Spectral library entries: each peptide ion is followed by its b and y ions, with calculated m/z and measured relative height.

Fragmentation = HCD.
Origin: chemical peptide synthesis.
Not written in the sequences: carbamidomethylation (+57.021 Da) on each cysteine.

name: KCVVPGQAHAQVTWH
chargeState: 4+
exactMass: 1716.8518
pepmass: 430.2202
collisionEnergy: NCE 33
mass: [156.077, 289.133, 342.156, 388.201, 411.204, 439.717, 443.204, 475.236, 487.270, 539.265, 542.272, 567.776, 616.302, 670.331, 741.368, 878.427, 949.464]
I: [100, 5, 7, 27, 5, 5, 4, 3, 14, 1, 3, 8, 7, 1, 4, 2, 1]
ann: ["y1", "b2", "y2", "b3", "y11^3", "y7^2", "y3", "y8^2", "b4", "y9^2", "y4", "y10^2", "y11^2", "y5", "y6", "y7", "y8"]

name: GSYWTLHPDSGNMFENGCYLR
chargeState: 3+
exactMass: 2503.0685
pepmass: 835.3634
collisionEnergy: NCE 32
mass: [145.061, 175.119, 288.203, 306.152, 308.124, 451.266, 494.203, 529.740, 595.251, 595.260, 611.297, 658.289, 668.318, 708.335, 723.809, 724.308, 782.361, 830.348, 845.394, 898.878, 911.404, 955.420, 1005.943, 1057.474, 1058.472, 1098.983, 1144.506, 1180.515, 1189.513, 1201.527, 1303.556, 1315.570, 1360.577, 1446.611, 1447.609, 1562.636, 1593.679, 1659.689, 1796.748]
I: [3, 23, 11, 1, 3, 16, 5, 2, 4, 4, 12, 3, 47, 4, 3, 3, 97, 8, 23, 8, 100, 2, 6, 4, 67, 5, 2, 2, 10, 4, 3, 30, 3, 13, 14, 2, 2, 20, 1]
ann: ["b2", "y1", "y2", "y4^2", "b3", "y3", "b4", "y8^2", "b5", "y9^2", "y4", "b12^2", "y5", "b6", "b13^2", "y12^2", "y6", "y14^2", "b7", "y15^2", "y7", "y16^2", "y17^2", "b9", "y8", "y18^2", "b10", "y19^2", "y9", "b11", "y10", "b12", "y11", "b13", "y12", "y13", "b14", "y14", "y15"]

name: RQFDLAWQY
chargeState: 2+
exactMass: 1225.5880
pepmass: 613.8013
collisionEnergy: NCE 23
mass: [182.081, 285.167, 310.140, 330.677, 366.195, 432.235, 459.235, 496.219, 523.264, 547.262, 567.256, 660.346, 680.340, 731.383, 795.367, 917.463, 1045.521]
I: [9, 1, 24, 1, 4, 1, 32, 10, 16, 4, 2, 16, 1, 100, 1, 61, 16]
ann: ["y1", "b2", "y2", "b5^2", "b6^2", "b3", "b7^2", "y3", "b8^2", "b4", "y4", "b5", "y5", "b6", "y6", "b7", "b8"]

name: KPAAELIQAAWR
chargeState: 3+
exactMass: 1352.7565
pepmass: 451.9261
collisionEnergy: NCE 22
mass: [175.119, 216.621, 226.155, 249.140, 252.140, 297.192, 305.682, 316.169, 361.198, 362.224, 368.229, 372.711, 426.253, 432.235, 461.771, 497.272, 503.272, 610.356, 631.331, 723.440, 744.415, 851.499, 922.536]
I: [5, 2, 1, 1, 2, 1, 3, 9, 11, 5, 2, 4, 6, 22, 4, 13, 60, 100, 69, 31, 3, 4, 1]
ann: ["y1", "y3^2", "b2", "b5^2", "y4^2", "b3", "b6^2", "y5^2", "y2", "b7^2", "b4", "y6^2", "b8^2", "y3", "b9^2", "b5", "y4", "b6", "y5", "b7", "y6", "b8", "b9"]

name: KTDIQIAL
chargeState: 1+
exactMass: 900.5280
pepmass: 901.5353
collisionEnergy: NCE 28
mass: [203.139, 230.150, 345.177, 444.282, 586.320, 699.404, 770.441]
I: [3, 3, 12, 7, 43, 100, 72]
ann: ["y2", "b2", "b3", "y4", "b5", "b6", "b7"]

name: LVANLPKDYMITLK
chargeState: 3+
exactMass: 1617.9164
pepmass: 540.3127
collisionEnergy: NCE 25
mass: [147.113, 213.160, 237.668, 260.197, 284.197, 361.245, 398.240, 442.233, 474.329, 506.281, 511.324, 554.807, 573.305, 605.369, 611.349, 668.371, 703.889, 753.423, 768.432, 883.459, 1011.554, 1014.562, 1108.607, 1145.602, 1335.734, 1359.734]
I: [2, 16, 1, 1, 1, 2, 1, 1, 1, 1, 1, 7, 1, 1, 3, 5, 100, 26, 1, 1, 1, 1, 4, 1, 1, 1]
ann: ["y1", "b2", "y4^2", "y2", "b3", "y3", "b4", "y7^2", "y4", "y8^2", "b5", "y9^2", "b10^2", "y5", "y10^2", "y11^2", "y12^2", "y13^2", "y6", "y7", "y8", "b9", "y9", "b10", "y11", "b12"]

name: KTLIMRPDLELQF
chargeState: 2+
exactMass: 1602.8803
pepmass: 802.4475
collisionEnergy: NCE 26
mass: [166.086, 230.150, 294.145, 343.234, 407.229, 456.318, 478.273, 534.815, 536.271, 587.359, 599.337, 649.356, 655.879, 719.908, 738.400, 743.460, 861.435, 955.539, 1017.536, 1068.623, 1148.577, 1197.666, 1261.661, 1310.750, 1374.745, 1438.809, 1475.793]
I: [2, 5, 18, 3, 6, 4, 1, 1, 1, 3, 14, 3, 26, 100, 1, 11, 5, 7, 4, 5, 10, 14, 5, 21, 6, 1, 5]
ann: ["y1", "b2", "y2", "b3", "y3", "b4", "b8^2", "b9^2", "y4", "b5", "b10^2", "y5", "b11^2", "b12^2", "y12^2", "b6", "y7", "b8", "y8", "b9", "y9", "b10", "y10", "b11", "y11", "b12", "y12"]